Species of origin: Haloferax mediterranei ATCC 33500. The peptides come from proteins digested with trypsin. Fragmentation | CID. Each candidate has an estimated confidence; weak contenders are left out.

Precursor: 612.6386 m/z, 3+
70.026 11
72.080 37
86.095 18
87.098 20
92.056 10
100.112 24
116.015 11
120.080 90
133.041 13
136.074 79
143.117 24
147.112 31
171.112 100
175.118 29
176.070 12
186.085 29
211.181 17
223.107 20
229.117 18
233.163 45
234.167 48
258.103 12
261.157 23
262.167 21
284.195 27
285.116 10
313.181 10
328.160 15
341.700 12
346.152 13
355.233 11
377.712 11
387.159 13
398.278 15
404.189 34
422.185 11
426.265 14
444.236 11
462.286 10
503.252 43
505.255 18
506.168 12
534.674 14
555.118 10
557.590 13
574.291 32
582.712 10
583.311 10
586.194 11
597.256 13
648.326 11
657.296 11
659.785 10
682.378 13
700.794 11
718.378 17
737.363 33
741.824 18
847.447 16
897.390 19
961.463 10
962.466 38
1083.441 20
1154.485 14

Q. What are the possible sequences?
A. AVLAAGQAAGEC(cam)YAVNDR [0.90]

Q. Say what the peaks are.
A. 72.080 -> imm V, 86.095 -> imm L/I, 133.041 -> imm C(cam), 136.074 -> imm Y, 143.117 -> a2, 171.112 -> b2, 175.118 -> y1, 186.085 -> GQ internal, 284.195 -> b3, 328.160 -> AAGQ internal, 355.233 -> b4, 387.159 -> y3-NH3, 404.189 -> y3, 426.265 -> b5, 503.252 -> y4, 574.291 -> y5, 682.378 -> b8, 737.363 -> y6, 897.390 -> y7, 1083.441 -> y9, 1154.485 -> y10

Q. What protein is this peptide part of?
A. BNR repeat-containing protein (HFX_0363, I3R1I9), residues 288 to 305.

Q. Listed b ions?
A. b2, b3, b4, b5 and b8.

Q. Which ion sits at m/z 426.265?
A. It is b5 at m/z 426.265: the first 5 residues (AVLAA), charge 1+.

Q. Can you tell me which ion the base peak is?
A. m/z 171.112 represents b2, namely the first 2 residues (AV), charge 1+.